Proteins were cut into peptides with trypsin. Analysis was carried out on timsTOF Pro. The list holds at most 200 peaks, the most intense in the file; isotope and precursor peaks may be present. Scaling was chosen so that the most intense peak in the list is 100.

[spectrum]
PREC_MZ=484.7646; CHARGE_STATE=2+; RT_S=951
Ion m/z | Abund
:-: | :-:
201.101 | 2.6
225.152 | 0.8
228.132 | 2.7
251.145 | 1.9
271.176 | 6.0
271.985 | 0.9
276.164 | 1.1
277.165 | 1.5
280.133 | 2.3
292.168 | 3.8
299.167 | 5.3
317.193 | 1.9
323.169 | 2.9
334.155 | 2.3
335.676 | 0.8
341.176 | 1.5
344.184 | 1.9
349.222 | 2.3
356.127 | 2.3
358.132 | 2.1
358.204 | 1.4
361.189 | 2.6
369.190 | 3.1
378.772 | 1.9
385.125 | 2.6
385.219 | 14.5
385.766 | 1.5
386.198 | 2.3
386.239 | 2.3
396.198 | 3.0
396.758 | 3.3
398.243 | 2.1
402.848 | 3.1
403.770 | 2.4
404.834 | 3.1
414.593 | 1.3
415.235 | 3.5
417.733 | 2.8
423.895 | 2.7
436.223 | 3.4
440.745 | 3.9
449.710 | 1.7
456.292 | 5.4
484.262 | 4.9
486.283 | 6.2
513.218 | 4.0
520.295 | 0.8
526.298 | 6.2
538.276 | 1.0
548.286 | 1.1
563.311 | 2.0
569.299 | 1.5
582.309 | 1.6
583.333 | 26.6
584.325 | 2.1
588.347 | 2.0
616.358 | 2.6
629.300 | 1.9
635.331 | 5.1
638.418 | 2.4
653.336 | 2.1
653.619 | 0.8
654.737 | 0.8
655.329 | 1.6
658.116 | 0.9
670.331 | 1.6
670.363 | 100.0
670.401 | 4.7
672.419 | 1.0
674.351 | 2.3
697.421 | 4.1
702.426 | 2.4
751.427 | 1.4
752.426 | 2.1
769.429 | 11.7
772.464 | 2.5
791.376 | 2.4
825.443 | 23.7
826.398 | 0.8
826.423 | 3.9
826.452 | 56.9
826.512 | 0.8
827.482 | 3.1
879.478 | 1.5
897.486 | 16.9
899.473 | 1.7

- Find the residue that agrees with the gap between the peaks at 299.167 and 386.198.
  The peaks are 87.031 apart, matching serine (S) with residue mass 87.032.

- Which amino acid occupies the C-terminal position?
  Arginine, symbol R.

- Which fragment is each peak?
  276.164 y2 +TR; 526.298 y4 +LH; 583.333 y5 +G; 292.168 y5++; 670.363 y6 +S; 769.429 y7 +V; 385.219 y7++; 826.452 y8 +G; 897.486 y9 +A; 299.167 b4; 386.198 b5 +S; 396.198 y3-NH3; 653.336 y6-NH3; 751.427 y7-H2O; 879.478 y9-H2O; 271.176 a4; 358.204 a5; 228.132 internal AGV

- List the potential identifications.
  AAGVSGLHTR
Reliability: 99%

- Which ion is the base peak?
  The peak at m/z 670.363 is the ion y6, which here means the last 6 residues (SGLHTR), charge 1+.

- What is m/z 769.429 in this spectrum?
  The ion observed at m/z 769.429 is y7. It represents the last 7 residues (VSGLHTR), charge 1+.

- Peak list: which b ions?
  b4 and b5.

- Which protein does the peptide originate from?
  Chromosome partition protein Smc (smc, B8GZ28), residues 167 to 176.